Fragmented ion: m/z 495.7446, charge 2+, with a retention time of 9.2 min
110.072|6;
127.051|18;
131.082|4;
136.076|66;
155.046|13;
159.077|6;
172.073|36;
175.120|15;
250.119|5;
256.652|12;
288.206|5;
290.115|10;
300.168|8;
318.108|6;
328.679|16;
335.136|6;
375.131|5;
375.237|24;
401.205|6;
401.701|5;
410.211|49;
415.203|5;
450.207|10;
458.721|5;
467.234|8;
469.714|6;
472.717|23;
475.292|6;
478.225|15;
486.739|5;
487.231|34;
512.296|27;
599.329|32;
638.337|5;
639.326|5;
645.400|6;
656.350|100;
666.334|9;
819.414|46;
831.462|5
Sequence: GNYGSHSLR - firm, 99%
Formula: C41H63N15O14
Calculated mass: 989.4679 Da
Error: +6.8 ppm
Intensity explained: 81%
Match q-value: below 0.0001
Protein: Integrase (C3Y92_20620, A0A4P6HQU1)
Protein positions: 142-150
Observed mass: 989.475 Da
Identified fragments:
mz,ion
110.072,imm H
136.076,imm Y
155.046,b2-NH3+
172.073,b2+
175.120,y1+
256.652,y4++
288.206,y2+
300.168,y5++
318.108,b3-NH3+
328.679,y6++
335.136,b3+
375.131,b4-NH3+
375.237,y3+
401.205,y7-H2O++
401.701,y7-NH3++
410.211,y7++
458.721,y8-NH3++
467.234,y8++
486.739,precursor-H2O++
487.231,precursor-NH3++
512.296,y4+
599.329,y5+
638.337,y6-H2O+
639.326,y6-NH3+
656.350,y6+
819.414,y7+

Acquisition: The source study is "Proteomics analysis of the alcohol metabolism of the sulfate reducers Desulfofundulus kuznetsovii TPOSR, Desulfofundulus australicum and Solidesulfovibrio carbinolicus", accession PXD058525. Sample details: material: cells; genotype: wild type; treatment: electron donor: methanol; dose: 20 mM; medium: sulfate basal medium with cobalt and vitamin B12; time: mid-exponential phase. Protein digestion was performed with trypsin. How were the spectra acquired? On Orbitrap Exploris 480, using HCD.